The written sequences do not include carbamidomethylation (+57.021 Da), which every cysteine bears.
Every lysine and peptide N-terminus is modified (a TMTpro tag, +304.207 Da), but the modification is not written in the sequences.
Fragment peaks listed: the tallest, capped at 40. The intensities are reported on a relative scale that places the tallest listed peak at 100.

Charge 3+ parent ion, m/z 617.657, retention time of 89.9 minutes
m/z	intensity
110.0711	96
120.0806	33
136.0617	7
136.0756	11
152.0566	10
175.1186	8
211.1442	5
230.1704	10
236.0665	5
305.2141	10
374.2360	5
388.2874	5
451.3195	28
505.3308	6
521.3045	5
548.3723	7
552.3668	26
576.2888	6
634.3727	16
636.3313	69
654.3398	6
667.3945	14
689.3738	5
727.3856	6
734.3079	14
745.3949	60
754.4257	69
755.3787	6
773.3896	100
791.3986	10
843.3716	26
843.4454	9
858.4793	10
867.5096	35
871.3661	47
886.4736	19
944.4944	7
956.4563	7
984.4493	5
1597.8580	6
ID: S(ph)FDHLISDTK
Confidence in the match: high
PTMs: phosphorylation on S1
Calculated monoisotopic mass: 1849.9472 Da
Matched intensity: 73%
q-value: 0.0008
Taxon: Rattus norvegicus
Observed mass: 1849.949 Da
Order taken from the database: S1-D3
Peaks accounted for: {"110.07": "imm(H)", "120.08": "imm(F)", "305.21": "whole tag", "451.32": "y1", "521.30": "b2-H3PO4", "552.37": "y2", "636.33": "b3-H3PO4", "667.39": "y3", "734.31": "b3", "754.43": "y4", "773.39": "b4-H3PO4", "843.37": "a4", "867.51": "y5", "871.37": "b4", "886.47": "b5-H3PO4", "956.46": "a5", "984.45": "b5"}

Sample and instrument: Species: Rattus norvegicus. Proteins were cut into peptides with trypsin. Mass spectrometer: Q Exactive HF.